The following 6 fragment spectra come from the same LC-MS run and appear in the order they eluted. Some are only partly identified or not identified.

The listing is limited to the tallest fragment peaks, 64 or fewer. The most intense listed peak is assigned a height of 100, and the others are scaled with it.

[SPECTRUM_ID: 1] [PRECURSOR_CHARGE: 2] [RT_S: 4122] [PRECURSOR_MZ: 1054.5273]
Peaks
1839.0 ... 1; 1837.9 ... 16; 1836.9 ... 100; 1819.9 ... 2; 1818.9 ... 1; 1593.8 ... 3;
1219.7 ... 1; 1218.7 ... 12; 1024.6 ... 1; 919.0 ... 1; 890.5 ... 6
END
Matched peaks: 890.5 (y8), 1218.7 (b8), 1593.8 (b11), 1836.9 (b14), 1818.9 (b14-H2O), 1819.9 (b14-NH3), 1219.7 (b8 iso1), 1837.9 (b14 iso1)
Peptide candidates:
1) (+304.21)-SANSRPWDFVEAGDPR | uncertain
Measured neutral mass: 2107.040 Da

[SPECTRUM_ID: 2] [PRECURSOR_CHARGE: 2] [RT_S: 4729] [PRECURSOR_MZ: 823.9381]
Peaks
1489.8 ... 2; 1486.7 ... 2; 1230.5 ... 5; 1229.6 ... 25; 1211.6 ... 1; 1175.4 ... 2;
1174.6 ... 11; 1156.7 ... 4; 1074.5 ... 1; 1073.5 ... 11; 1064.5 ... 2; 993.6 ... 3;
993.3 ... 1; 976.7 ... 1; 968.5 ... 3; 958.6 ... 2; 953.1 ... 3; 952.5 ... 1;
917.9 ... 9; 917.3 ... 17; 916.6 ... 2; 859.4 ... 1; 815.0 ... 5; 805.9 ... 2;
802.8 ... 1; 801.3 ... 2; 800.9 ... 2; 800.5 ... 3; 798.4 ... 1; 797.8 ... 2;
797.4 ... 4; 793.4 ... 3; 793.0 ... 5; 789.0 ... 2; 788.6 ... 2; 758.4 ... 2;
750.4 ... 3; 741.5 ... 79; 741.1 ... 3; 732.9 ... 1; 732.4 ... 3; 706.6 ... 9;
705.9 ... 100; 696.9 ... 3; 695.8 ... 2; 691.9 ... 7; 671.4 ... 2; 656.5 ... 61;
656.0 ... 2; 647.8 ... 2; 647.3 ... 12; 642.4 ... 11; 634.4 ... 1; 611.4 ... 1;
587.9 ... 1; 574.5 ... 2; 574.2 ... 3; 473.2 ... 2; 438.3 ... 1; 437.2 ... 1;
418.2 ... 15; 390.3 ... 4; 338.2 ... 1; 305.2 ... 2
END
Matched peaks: 473.2 (y4), 574.2 (y5), 1229.6 (y12), 418.2 (b1), 800.5 (b5), 958.6 (b7), 1073.5 (b8), 1174.6 (b9), 656.5 (b10^2), 705.9 (b11^2), 741.5 (b12^2), 1156.7 (b9-H2O), 647.3 (b10-H2O^2), 390.3 (a1), 815.0 (prec-H2O^2), 1074.5 (b8 iso1), 1230.5 (y12 iso1)
Peptide candidates:
1) (+304.21)-IPGVEGTDTHVAF | secure
Formula: C68[13C]7H116N16[15N]2O23 | Share of listed intensity explained: 71% | From protein: Transcriptional regulator, AsnC family (KY5_2125, A0A291Q6M7) | Residues: 63-75 | Measured neutral mass: 1645.862 Da | Termini: one end was not made by the enzyme

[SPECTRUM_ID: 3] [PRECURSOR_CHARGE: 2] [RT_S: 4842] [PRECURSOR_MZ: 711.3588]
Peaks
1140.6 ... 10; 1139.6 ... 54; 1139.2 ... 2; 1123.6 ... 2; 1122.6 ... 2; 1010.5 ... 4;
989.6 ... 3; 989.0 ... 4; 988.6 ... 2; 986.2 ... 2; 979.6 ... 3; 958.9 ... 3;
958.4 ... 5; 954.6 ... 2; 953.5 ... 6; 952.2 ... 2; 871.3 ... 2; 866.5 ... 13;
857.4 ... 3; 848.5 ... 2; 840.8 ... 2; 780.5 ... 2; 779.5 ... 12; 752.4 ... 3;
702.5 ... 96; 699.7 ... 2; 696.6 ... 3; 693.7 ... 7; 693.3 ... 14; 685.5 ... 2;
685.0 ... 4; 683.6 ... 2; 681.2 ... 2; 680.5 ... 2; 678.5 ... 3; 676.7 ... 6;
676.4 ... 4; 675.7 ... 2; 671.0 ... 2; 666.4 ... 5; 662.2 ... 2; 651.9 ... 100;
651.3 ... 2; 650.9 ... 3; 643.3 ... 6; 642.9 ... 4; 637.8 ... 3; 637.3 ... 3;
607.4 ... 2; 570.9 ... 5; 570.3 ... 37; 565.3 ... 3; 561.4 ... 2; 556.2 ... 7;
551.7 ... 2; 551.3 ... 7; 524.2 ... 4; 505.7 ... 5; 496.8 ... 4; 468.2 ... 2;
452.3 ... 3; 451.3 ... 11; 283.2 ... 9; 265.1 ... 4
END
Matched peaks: 283.2 (y2), 556.2 (y5), 643.3 (y6), 871.3 (y8), 452.3 (b1), 551.3 (b2), 666.4 (b3), 779.5 (b4), 866.5 (b5), 953.5 (b6), 1010.5 (b7), 1139.6 (b8), 265.1 (y2-H2O), 451.3 (y4-H2O), 848.5 (b5-H2O), 702.5 (prec-H2O^2), 780.5 (b4 iso1), 954.6 (b6 iso1), 1140.6 (b8 iso1)
Peptide candidates:
1) (+304.21)-FVDLSSGEYT | secure
Formula: C58[13C]7H97N11[15N]2O22 | Share of listed intensity explained: 48% | Measured neutral mass: 1420.703 Da | Termini: one end was not made by the enzyme

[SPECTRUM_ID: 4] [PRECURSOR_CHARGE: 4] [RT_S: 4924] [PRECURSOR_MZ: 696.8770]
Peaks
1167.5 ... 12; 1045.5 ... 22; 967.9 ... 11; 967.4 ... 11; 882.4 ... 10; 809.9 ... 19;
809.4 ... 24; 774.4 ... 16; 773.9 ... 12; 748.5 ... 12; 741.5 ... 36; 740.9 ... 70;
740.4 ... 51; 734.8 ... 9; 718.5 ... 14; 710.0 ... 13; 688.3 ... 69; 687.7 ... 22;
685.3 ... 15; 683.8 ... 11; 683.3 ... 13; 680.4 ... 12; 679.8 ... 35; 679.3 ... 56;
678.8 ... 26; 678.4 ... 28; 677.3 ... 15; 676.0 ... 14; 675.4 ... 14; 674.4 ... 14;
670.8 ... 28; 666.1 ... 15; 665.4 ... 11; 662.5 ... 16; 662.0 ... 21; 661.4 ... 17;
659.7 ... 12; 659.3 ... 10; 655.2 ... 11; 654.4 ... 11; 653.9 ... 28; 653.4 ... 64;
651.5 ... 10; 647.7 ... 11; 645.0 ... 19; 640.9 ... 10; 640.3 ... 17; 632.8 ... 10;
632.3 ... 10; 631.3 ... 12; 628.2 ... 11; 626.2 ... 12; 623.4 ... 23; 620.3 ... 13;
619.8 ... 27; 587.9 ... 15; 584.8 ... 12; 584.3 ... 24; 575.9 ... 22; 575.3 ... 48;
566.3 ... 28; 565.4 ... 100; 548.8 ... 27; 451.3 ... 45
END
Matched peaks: 451.3 (y1), 565.4 (y2), 678.4 (y3), 653.4 (y9^2), 710.0 (y10^2), 773.9 (y11^2), 809.4 (y12^2), 679.3 (b4), 619.8 (b10^2), 683.8 (b11^2), 740.4 (b12^2), 882.4 (b15^2), 967.4 (a7), 661.4 (y3-NH3 or b4-H2O), 1167.5 (b9 or b20^2), 566.3 (y2 iso1)
Peptide candidates:
1) (+304.21)-STEGSNDTAAQIGQVETLINK(+304.21) | probable
Formula: C105[13C]14H200N28[15N]4O43 | Share of listed intensity explained: 36% | From protein: Ribose ABC transporter, periplasmic ribose-binding protein RbsB (KY5_6928, A0A291QKB2) | Residues: 87-107 | Measured neutral mass: 2783.479 Da | Termini: one end was not made by the enzyme

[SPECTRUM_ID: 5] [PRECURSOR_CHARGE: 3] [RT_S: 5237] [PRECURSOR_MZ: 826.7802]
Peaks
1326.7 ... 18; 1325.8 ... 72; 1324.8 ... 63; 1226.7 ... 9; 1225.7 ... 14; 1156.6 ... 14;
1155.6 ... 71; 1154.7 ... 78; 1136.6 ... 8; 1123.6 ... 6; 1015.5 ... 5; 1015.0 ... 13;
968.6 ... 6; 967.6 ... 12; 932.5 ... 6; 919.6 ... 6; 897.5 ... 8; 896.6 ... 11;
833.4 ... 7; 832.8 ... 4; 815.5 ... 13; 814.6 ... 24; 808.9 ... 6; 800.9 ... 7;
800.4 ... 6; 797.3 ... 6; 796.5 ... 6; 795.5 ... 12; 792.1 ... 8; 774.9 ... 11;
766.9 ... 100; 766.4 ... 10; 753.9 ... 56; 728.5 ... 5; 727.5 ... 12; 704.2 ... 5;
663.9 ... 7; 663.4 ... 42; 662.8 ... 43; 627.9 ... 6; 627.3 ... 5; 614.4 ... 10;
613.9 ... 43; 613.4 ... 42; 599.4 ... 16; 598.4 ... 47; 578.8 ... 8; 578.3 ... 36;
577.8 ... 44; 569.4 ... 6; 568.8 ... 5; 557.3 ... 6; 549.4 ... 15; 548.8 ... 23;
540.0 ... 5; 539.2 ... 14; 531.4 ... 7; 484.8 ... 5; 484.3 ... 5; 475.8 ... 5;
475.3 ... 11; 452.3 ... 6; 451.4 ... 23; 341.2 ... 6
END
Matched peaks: 451.4 (y1), 598.4 (y2), 727.5 (y3), 814.6 (y4), 1154.7 (y8), 577.8 (y8^2), 627.3 (y9^2), 792.1 (y12^2), 795.5 (b4), 896.6 (b5), 967.6 (b6), 548.8 (b7^2), 1225.7 (b8), 613.4 (b8^2), 1324.8 (b9), 662.8 (b9^2), 1015.0 (b16^2), 568.8 (y8-H2O^2), 452.3 (y1 iso1), 599.4 (y2 iso1), 728.5 (y3 iso1), 815.5 (y4 iso1), 897.5 (b5 iso1), 968.6 (b6 iso1), 1155.6 (y8 iso1), 1226.7 (b8 iso1)
Peptide candidates:
1) (+304.21)-YLTLTAEEVPDGASEFK(+304.21) | secure
Formula: C100[13C]14H178N20[15N]4O36 | Share of listed intensity explained: 51% | From protein: allantoinase (KY5_6613, A0A291QIU8) | Residues: 270-286 | Measured neutral mass: 2477.319 Da | Termini: one end was not made by the enzyme

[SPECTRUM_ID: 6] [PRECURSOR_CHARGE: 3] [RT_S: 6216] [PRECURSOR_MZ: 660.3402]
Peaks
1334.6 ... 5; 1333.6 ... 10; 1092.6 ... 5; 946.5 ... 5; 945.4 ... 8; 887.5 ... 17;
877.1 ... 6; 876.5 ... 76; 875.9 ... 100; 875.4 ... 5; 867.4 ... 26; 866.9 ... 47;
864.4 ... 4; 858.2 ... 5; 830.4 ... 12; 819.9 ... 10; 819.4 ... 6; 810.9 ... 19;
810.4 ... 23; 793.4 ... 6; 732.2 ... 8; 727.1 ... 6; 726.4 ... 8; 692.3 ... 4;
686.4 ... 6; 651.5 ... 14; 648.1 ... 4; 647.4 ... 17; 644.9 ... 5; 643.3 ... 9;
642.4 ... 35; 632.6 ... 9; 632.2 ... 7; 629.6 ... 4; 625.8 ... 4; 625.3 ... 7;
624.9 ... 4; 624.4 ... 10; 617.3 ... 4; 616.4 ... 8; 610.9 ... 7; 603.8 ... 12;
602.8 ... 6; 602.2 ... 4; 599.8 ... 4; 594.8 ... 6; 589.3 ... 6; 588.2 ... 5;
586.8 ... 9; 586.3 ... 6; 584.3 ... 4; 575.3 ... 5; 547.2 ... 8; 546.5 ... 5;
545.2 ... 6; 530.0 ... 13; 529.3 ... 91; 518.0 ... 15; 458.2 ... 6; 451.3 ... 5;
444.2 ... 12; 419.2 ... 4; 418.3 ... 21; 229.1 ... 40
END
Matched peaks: 229.1 (y2), 686.4 (y6), 830.4 (y8), 945.4 (y9), 1092.6 (y10), 418.3 (b1), 586.3 (b3), 887.5 (b6), 444.2 (b6^2), 518.0 (b7^2), 575.3 (b8^2), 603.8 (b9^2), 647.4 (b10^2), 726.4 (b12^2), 819.9 (b13^2), 875.9 (b14^2), 594.8 (b9-H2O^2), 810.4 (b13-H2O^2), 866.9 (b14-H2O^2), 419.2 (b1 iso1), 946.5 (y9 iso1)
Peptide candidates:
1) (+304.21)-LPADGEFDGSGTWIPL | probable
Formula: C85[13C]7H136N18[15N]2O28 | Share of listed intensity explained: 44% | From protein: Phosphatase (KY5_4167, A0A291QCK8) | Residues: 445-460 | Measured neutral mass: 1977.999 Da | Termini: one end was not made by the enzyme

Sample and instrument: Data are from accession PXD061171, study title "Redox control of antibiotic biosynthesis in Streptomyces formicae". Species of origin: Streptomyces formicae. Recorded for this sample: material: whole-cell biomass; medium: SFM agar; time: 5 days growth. The digesting enzyme was trypsin. Fragment spectra were generated by CID and measured on Orbitrap Eclipse. Fragment m/z values are accurate only to about 0.5.